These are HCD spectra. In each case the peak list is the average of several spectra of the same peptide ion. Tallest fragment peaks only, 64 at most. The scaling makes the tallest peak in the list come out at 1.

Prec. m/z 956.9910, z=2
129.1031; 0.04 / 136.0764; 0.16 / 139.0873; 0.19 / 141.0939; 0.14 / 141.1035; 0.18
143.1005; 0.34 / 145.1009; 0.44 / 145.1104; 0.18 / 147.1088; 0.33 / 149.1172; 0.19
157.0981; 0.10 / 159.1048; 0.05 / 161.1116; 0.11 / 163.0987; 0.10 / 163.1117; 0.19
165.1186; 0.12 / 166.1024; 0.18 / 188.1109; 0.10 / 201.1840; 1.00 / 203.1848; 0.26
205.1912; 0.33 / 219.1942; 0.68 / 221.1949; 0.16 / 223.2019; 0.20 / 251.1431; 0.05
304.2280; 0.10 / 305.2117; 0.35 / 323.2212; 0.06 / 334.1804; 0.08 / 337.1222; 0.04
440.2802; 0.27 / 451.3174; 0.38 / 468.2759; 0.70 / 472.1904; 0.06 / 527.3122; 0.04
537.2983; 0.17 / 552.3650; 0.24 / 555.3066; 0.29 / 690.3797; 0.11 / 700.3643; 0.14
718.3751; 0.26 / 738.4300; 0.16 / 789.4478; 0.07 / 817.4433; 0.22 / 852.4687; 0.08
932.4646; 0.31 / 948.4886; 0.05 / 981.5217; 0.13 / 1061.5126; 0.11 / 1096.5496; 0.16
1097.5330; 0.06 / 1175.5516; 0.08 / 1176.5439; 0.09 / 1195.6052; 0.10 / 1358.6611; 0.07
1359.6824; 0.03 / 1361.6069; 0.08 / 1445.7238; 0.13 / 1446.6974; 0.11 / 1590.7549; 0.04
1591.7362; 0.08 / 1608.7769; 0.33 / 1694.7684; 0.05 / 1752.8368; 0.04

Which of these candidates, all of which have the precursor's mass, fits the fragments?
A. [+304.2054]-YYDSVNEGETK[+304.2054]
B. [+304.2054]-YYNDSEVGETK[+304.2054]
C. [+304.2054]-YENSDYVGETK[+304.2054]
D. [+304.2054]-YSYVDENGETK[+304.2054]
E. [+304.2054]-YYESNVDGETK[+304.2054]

Pick D, [+304.2054]-YSYVDENGETK[+304.2054]. Matched b and y ions by option: 9 for A, 7 for B, 7 for C, 17 for D and 7 for E.

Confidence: 0.99
Ion assignments:
136.0764,imm Y
305.2117,whole tag
440.2802,a1
451.3174,y1
468.2759,b1
527.3122,a2
537.2983,b2-H2O
552.3650,y2
555.3066,b2
690.3797,a3
700.3643,b3-H2O
718.3751,b3
738.4300,y4
789.4478,a4
817.4433,b4
852.4687,y5
932.4646,b5
948.4886,precursor-NH3²⁺
981.5217,y6
1061.5126,b6
1096.5496,y7
1175.5516,b7
1176.5439,b7 M+1
1195.6052,y8
1358.6611,y9
1359.6824,y9 M+1
1361.6069,b9
1445.7238,y10